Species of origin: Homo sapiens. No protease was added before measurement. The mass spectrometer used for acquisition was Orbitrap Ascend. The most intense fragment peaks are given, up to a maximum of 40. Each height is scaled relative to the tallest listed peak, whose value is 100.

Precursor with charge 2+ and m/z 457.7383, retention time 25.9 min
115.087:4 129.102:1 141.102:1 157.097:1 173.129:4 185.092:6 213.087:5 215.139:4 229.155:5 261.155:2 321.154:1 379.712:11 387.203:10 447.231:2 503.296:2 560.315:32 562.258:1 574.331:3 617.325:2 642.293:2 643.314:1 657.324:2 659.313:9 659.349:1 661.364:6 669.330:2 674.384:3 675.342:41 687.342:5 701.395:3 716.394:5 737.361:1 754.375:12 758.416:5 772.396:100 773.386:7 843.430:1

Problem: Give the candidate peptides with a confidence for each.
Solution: AAPDGTRNL (99%)

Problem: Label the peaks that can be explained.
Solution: y4 503.296 | y5 560.315 | y6 675.342 | y7 772.396 | y8 843.430 | b7 669.330 | y6-H2O 657.324 | a2 115.087 | int. PD-CO 185.092 | int. PD 213.087

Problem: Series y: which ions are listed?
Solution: y4, y5, y6, y7 and y8.